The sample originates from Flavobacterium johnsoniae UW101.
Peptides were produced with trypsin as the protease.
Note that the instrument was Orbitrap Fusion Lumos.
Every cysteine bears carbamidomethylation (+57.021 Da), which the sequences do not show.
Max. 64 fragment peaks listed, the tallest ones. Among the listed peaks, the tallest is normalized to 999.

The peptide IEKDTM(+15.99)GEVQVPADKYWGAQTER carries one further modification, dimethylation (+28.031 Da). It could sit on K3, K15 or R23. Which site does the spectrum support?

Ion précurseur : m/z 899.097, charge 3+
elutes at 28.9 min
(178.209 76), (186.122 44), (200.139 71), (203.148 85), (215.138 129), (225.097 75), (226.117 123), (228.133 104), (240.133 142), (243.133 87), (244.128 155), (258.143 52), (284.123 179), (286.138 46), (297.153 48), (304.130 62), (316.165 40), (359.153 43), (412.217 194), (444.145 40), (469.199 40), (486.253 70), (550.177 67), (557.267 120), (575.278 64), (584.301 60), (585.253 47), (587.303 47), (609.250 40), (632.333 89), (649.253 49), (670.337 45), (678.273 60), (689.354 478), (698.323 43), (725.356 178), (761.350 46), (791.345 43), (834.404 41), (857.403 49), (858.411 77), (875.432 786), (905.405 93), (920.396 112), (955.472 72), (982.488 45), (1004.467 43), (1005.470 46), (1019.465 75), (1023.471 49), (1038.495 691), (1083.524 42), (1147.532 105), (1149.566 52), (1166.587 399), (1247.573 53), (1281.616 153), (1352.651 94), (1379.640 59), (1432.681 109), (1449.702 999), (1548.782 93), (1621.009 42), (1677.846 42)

The modification is assigned to R23: IEKDTM(+15.99)GEVQVPADKYWGAQTER(+28.03). Checked against y6 at 689.354, y7 at 875.432 and y8 at 1038.495: R23 fits, no fit for K15. The signal assigned to y7 at 875.432, y8 at 1038.495 and y12 at 1449.702 is compatible with R23 and not with K3.

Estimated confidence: 0.90
Annotated peaks: 203.15 = y1 +R(+28.03), 632.33 = y5, 689.35 = y6 +G, 875.43 = y7 +W, 1038.50 = y8 +Y, 1166.59 = y9 +K, 1281.62 = y10 +D, 1352.65 = y11 +A, 1449.70 = y12 +P, 725.36 = y12^2+, 1548.78 = y13 +V, 243.13 = b2 +IE, 486.25 = b4 +KD, 587.30 = b5 +T, 920.40 = b8 +M(+15.99)GE, 1019.47 = b9 +V, 1147.53 = b10 +Q, 186.12 = y1-NH3, 858.41 = y7-NH3, 1149.57 = y9-NH3, 1432.68 = y12-NH3, 670.34 = b6-CH4SO, 955.47 = b9-CH4SO, 1083.52 = b10-CH4SO, 1023.47 = b18-H2O^2+, 215.14 = a2, 200.14 = VQ-CO internal, 228.13 = VQ internal, 240.13 = EK-H2O internal, 244.13 = KD internal, 258.14 = EK internal, 284.12 = PAD internal, 286.14 = GEV internal, 359.15 = QTE internal, 412.22 = PADK internal, 575.28 = PADKY internal